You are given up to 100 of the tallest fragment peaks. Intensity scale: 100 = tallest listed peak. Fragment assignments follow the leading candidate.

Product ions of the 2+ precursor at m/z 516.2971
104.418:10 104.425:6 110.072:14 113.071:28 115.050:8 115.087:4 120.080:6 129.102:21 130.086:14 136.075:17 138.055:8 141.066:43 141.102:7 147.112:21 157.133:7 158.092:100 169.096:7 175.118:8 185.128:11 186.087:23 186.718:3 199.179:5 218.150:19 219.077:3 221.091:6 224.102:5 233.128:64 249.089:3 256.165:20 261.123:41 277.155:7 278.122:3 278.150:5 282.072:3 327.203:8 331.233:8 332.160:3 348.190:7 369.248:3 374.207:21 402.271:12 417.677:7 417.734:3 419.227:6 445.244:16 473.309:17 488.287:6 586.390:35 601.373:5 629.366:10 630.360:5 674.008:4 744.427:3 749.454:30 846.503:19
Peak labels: 147.112 is y1; 218.150 is y2; 331.233 is y3; 402.271 is y4; 473.309 is y5; 586.390 is y6; 749.454 is y7; 846.503 is y8; 186.087 is b2; 129.102 is y1-H2O; 130.086 is y1-NH3; 158.092 is a2; 141.102 is int(AP-CO); 157.133 is int(LA-CO); 169.096 is int(AP); 185.128 is int(LA); 233.128 is int(PY-CO); 256.165 is int(LAA); 261.123 is int(PY); 277.155 is int(YL); 327.203 is int(AALA); 332.160 is int(APY); 348.190 is int(YLA); 369.248 is int(LAAL); 374.207 is int(PYL); 419.227 is int(YLAA); 445.244 is int(APYL); 629.366 is int(PYLAAL); 136.075 is imm Y
Putative peptide: NAPYLAALAK
Est. probability: 99%
Mods: none | Monoisotopic mass: 1030.5811 Da | Precursor error: -1.4 ppm | Source protein: Valine--tRNA ligase (valS, Q7WHM6) | Position in protein: 853-862 | Protein's organism: Bordetella bronchiseptica | Precursor neutral mass: 1030.580 Da

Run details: The origin of the sample is Bordetella bronchiseptica. Sample conditions: material: cells; medium: Stainer-Scholte medium. Enzyme: trypsin. What were the spectra measured on? Q Exactive.